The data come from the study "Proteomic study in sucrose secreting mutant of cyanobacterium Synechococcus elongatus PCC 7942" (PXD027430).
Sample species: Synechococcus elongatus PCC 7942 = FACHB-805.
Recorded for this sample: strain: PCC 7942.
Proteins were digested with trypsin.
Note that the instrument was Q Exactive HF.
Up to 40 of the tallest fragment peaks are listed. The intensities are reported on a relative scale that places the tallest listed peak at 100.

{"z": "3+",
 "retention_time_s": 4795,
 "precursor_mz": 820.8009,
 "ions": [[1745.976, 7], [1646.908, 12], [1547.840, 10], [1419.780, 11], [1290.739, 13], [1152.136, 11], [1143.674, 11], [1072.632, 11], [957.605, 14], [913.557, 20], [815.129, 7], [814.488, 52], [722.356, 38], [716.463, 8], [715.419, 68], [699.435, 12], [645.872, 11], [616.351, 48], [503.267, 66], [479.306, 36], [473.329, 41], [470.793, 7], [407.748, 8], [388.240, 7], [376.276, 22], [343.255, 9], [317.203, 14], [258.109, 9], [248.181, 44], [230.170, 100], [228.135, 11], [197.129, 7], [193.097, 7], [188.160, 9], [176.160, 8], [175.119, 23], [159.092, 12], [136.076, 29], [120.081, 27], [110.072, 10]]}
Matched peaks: 376.276 = y1 +K(+229.16); 473.329 = y2 +P; 716.463 = y4 +SR; 957.605 = y6 +QI; 479.306 = y6++; 1072.632 = y7 +D; 1143.674 = y8 +A; 1290.739 = y9 +F; 645.872 = y9++; 1419.780 = y10 +E; 1547.840 = y11 +Q; 1646.908 = y12 +V; 1745.976 = y13 +V; 317.203 = b1 +(+229.16)-S; 388.240 = b2 +A; 503.267 = b3 +D; 616.351 = b4 +L; 715.419 = b5 +V; 814.488 = b6 +V; 913.557 = b7 +V; 699.435 = y4-NH3; 470.793 = y6-NH3++; 815.129 = prec-NH3+++; 228.135 = internal VQ; 258.109 = internal QE; 120.081 = imm. F; 230.170 = tag ion
Assignment: (+229.16)-SADLVVVQEFADQISRPK(+229.16)
Match confidence: 0.99
Modifications: a TMT 6/10/11-plex tag on the N-terminus and a TMT 6/10/11-plex tag on K18; Elemental formula: C104[13C]8H184N26[15N]2O33; Error: +0.8 ppm; Bonds covered: 15 of 17; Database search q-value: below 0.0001; Source protein: Large ribosomal subunit protein uL4 (rplD, Q31L08); Protein positions: 118-135; Stretches of unproven order: Q13-I14, S15-R16